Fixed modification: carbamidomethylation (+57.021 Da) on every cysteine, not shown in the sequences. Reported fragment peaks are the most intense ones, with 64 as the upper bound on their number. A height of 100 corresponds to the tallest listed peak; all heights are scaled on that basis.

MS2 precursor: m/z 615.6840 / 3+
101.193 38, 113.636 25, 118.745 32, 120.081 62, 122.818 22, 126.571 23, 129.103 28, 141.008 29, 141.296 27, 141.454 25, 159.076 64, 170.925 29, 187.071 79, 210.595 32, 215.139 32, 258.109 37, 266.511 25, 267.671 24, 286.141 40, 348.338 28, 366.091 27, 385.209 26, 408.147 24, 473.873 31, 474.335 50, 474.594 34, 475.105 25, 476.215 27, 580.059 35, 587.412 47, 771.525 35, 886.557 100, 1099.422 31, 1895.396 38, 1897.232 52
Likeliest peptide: DAAFAVDVAVDALITLLK 90%
Mods: none; Mass error: +0.4 ppm; Residues the ladder does not order: D1-A2, F4-A5, V6-V10, A12-L13, T15-K18
Peaks accounted for: 120.081 [F immonium] | 129.103 [y1-H2O] | 159.076 [a2] | 187.071 [b2] | 258.109 [b3] | 286.141 [internal AVD] | 385.209 [internal AVDV] | 474.335 [y4] | 476.215 [b5] | 587.412 [y5] | 771.525 [y7] | 886.557 [y8]

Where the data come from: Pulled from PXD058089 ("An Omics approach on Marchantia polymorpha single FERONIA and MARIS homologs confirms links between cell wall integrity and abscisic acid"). The analysed material came from Marchantia polymorpha. Sample conditions: run type: fraction series; material: thallus with rhizoids; pooled conditions: Tak-1, Tak-2, Mpfer-1, Mpmri-1; extract: strong cation exchange fractionation; fraction: SCX fraction 7. Proteins were proteolysed with trypsin. The instrument in this experiment was Q Exactive Plus; ions were fragmented by HCD.